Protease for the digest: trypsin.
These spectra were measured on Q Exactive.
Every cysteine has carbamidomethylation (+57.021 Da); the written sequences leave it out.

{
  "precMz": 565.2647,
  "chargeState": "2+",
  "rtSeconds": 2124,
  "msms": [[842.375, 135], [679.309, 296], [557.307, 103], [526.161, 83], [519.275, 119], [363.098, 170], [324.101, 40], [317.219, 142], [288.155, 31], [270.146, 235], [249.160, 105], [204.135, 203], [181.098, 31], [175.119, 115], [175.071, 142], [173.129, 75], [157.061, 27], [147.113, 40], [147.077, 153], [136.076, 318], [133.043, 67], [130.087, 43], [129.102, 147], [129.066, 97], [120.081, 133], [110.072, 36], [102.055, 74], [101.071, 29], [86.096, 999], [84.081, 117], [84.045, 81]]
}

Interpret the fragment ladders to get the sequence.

From precursor m/z 565.2647 and charge 2+, the neutral mass comes to 1128.515 Da.

y ladder, starting at 19.018 for water plus a proton, read from the C-terminus:
y1 147.113: +128.095 = K
y2 204.135: +57.022 = G
y3 317.219: +113.084 = L/I
y5 519.275: +202.056 = maybe D + S; order not shown
y6 679.309: +160.034 = C(+57.02)
y7 842.375: +163.066 = Y
Difference between MH+ and the last y ion: 287.15 = maybe M + R; order not shown

The b-ion series, read from the N-terminus, with a start of 1.007 (one proton):
b2 175.071: +174.064 = maybe S + S
b3 288.155: +113.084 = L/I

Result: {174.064}LYC{202.056}LGK, incomplete where a mass is shown. L stands for leucine or isoleucine, which have the same mass.

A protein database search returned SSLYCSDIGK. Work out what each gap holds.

174.064 Da is SS, whose residues add up to 174.064.
202.056 Da is SD, whose residues add up to 202.059.
Its calculated mass is 1128.512 Da, and the precursor gives 1128.515.

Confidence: secure
Ions assigned: 84.08 imm K-NH3 | 86.10 imm L/I | 129.10 y(1)-H2O | 130.09 y(1)-NH3 | 133.04 imm C(cam) | 136.08 imm Y | 147.08 a(2) | 147.11 y(1) | 157.06 b(2)-H2O | 175.07 b(2) | 204.14 y(2) | 270.15 b(3)-H2O | 288.16 b(3) | 317.22 y(3) | 324.10 internal YC | 363.10 internal CSD | 519.28 y(5) | 526.16 internal YCSD | 679.31 y(6) | 842.38 y(7)